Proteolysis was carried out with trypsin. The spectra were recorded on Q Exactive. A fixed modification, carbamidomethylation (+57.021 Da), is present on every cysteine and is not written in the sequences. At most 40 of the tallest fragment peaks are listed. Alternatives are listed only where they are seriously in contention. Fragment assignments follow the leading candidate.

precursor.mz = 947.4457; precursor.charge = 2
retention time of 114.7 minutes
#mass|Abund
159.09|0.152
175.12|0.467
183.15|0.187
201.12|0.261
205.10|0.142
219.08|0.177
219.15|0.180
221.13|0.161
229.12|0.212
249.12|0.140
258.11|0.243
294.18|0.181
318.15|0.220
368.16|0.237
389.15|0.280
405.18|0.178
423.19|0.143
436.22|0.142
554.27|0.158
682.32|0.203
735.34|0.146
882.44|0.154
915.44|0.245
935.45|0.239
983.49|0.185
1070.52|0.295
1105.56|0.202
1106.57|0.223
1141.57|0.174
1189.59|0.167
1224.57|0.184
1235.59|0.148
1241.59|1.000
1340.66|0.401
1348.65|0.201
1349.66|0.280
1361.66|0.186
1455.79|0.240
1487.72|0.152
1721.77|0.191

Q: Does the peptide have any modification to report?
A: No reportable modification.

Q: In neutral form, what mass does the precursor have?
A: That works out to 1892.877 Da: (m/z − 1.00728) × 2.

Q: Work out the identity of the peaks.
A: 294.18 (y2); 554.27 (y4); 682.32 (y5); 882.44 (y7); 983.49 (y8); 1070.52 (y9); 1241.59 (y11); 1340.66 (y12); 1487.72 (y13); 219.08 (b2); 1224.57 (y11-NH3); 389.15 (b4-H2O); 423.19 (internal SSTF)

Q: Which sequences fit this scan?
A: MSSTFVGNSTSIQEMFK (0.99)

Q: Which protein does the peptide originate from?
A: Tubulin beta chain (A1YZ12), residues 348 to 364.

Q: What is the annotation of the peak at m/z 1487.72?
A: The peak at m/z 1487.72 is y13: the last 13 residues (FVGNSTSIQEMFK), charge 1+.

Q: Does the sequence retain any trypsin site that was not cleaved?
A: No, none.

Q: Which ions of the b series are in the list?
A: b2.